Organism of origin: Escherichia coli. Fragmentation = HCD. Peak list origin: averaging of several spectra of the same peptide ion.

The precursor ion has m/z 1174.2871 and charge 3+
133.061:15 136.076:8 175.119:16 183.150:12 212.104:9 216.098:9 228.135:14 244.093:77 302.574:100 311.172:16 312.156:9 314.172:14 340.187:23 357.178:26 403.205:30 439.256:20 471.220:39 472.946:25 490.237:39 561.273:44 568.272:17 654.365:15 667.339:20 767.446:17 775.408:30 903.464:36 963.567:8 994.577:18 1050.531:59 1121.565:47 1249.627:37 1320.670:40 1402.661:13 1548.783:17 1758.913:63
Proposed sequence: DQLNPVPAMLLGALN[+0.9840]LTPIEVAQAFQTIASGGNR
Reliability: 0.99
Close rivals: nothing close
Modified residues: deamidation on N15 | Chemical formula: C155H254N42O49S | Theoretical neutral mass: 3519.8396 Da | Residues the ladder does not order: D1-Q2, P7-T17, P18-Q23, T27-I28, G31-N33
Fragment ions: 244.09 b2 | 1758.91 y17 | 1050.53 y10 | 1121.57 y11 | 561.27 y6 | 490.24 y5 | 471.22 b4 | 903.46 y9 | 403.21 y4 | 775.41 y8 | 357.18 b3 | 340.19 internal PIE | 439.26 internal PIEV | 667.34 b6 | 568.27 b5 | 311.17 internal NPV | 175.12 y1 | 228.14 internal LN | 216.10 a2 | 212.10 internal NP